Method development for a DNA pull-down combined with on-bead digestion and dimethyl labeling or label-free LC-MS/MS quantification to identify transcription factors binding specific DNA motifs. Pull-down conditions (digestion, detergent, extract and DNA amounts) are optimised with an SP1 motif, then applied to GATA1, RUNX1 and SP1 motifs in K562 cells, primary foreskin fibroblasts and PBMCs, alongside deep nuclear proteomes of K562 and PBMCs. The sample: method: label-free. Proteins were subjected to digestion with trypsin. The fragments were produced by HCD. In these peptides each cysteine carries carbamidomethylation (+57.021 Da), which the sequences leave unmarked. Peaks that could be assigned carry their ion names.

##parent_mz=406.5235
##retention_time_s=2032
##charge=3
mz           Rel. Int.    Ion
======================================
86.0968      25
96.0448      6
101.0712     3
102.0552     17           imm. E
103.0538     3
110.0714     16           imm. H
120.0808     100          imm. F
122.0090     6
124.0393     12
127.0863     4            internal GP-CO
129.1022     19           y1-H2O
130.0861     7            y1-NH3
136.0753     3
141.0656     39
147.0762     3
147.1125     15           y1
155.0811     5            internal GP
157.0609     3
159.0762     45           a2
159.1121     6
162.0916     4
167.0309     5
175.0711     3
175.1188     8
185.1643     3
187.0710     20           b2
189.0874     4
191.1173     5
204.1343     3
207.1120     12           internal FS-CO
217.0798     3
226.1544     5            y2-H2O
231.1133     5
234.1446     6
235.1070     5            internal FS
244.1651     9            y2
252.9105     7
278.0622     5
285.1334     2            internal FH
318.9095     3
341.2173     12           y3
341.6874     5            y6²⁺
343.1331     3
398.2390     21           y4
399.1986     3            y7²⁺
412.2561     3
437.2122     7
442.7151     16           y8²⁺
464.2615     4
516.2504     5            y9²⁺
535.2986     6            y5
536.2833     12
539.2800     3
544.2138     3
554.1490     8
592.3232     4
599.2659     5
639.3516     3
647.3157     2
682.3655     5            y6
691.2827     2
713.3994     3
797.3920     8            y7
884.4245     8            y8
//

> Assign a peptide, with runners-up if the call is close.
GEFSDFHGPPK - 99%

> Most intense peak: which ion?
m/z 120.0808 is labelled imm. F, which refers to the immonium ion of phenylalanine.

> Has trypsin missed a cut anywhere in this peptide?
No.